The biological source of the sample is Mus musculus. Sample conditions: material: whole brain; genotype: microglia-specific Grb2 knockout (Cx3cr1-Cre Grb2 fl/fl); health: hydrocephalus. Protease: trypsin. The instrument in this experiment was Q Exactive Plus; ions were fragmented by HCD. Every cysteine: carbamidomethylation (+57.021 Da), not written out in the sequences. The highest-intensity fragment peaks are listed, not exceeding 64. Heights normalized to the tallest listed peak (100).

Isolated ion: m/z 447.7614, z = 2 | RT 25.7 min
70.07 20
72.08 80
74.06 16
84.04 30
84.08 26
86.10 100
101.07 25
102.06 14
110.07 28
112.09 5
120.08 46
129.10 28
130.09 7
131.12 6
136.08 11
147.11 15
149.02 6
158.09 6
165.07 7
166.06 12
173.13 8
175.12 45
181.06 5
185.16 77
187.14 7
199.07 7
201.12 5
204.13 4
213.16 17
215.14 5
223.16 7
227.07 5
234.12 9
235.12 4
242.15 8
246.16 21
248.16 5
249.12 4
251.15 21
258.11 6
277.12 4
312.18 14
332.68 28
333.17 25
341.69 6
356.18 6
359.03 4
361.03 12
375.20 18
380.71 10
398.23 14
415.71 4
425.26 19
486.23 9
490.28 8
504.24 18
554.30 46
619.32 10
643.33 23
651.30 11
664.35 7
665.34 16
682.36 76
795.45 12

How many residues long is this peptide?
A total of 7 residues.

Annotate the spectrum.
175.12 y1 +R, 312.18 y2 +H, 425.26 y3 +I, 554.30 y4 +E, 682.36 y5 +Q, 341.69 y5(2+), 795.45 y6 +L, 398.23 y6(2+), 213.16 b2 +VL, 158.09 y1-17, 664.35 y5-18, 665.34 y5-17, 332.68 y5-18(2+), 333.17 y5-17(2+), 185.16 a2, 223.16 int(IH-28), 242.15 int(LQ), 251.15 int(IH), 258.11 int(QE), 72.08 V immonium, 84.04 E-18 immonium, 86.10 L/I immonium, 101.07 Q immonium, 102.06 E immonium, 110.07 H immonium, 112.09 R-17 immonium

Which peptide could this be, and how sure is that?
1. VLQEIHR 0.98

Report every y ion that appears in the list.
y1, y2, y3, y4, y5 and y6.

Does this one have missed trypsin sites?
None were missed.

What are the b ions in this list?
b2.